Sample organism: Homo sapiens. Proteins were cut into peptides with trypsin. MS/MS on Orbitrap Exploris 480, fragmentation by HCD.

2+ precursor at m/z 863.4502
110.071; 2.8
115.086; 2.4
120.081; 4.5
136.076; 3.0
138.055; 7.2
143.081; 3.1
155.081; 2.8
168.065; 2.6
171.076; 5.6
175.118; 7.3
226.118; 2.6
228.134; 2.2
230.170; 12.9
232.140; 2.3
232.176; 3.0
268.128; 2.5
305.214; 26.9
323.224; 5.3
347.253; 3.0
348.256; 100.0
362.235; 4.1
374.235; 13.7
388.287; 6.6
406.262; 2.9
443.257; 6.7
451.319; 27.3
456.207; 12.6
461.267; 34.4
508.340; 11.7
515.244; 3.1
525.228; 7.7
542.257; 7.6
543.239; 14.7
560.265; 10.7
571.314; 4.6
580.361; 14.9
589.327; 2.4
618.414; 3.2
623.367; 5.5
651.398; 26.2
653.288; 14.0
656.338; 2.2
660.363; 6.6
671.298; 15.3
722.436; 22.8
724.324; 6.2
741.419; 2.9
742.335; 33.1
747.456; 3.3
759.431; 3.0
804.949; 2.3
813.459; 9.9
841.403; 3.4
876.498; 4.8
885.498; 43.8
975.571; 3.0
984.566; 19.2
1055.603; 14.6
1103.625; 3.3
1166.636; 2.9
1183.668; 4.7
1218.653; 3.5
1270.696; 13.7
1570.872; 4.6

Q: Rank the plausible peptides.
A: (tmtpro)-C(triox)SQAVYAAEK(tmtpro)
Match probability: 0.90

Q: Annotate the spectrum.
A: 115.086: AA-28 internal, 136.076: Y immonium, 143.081: AA internal, 305.214: whole tag, 443.257: y_5^2+, 451.319: y_1, 456.207: b_1, 515.244: a_2, 525.228: b_2-18, 543.239: b_2, 580.361: y_2, 651.398: y_3, 653.288: b_3-18, 671.298: b_3, 722.436: y_4, 724.324: b_4-18, 742.335: b_4, 841.403: b_5, 885.498: y_5, 984.566: y_6, 1055.603: y_7, 1166.636: y_8-17, 1183.668: y_8, 1270.696: y_9

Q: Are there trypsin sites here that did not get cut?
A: Zero.